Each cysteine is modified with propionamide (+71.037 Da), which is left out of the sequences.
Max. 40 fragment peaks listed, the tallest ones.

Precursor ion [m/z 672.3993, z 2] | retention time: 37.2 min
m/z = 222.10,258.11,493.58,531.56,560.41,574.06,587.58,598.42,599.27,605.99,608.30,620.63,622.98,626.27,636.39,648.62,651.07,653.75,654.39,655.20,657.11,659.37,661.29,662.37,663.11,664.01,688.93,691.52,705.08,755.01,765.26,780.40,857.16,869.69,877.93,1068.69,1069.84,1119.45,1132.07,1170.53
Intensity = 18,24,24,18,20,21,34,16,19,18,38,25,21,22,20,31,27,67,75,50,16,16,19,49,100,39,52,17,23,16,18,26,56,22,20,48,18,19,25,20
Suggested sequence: VLVKRLETEEK (prob. 90%)
Modifications: none
Formula: C59H106N16O19
Error: +1.5 ppm
Explained intensity: 19%
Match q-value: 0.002
Residues the ladder does not order: L2-E9, E10-K11
Annotated peaks:
| m/z | ion |
|---|---|
| 663.11 | prec-18^2 |
| 1068.69 | b9 |
| 258.11 | y2-18 |
| 622.98 | y10^2 |
| 1069.84 | b9 isotope |
| 691.52 | b6-18 |

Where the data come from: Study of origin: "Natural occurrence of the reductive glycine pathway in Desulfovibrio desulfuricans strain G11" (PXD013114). Species of origin: Desulfovibrio falkowii. Experimental condition: strain: G11 (DSM 7057); material: cells; medium: heterotrophic (acetate/H2/CO2/sulphate); time: late exponential phase. The digest was prepared with trypsin. These are CID spectra acquired on LTQ Orbitrap. The fragment scans are low resolution (about ±0.5 m/z).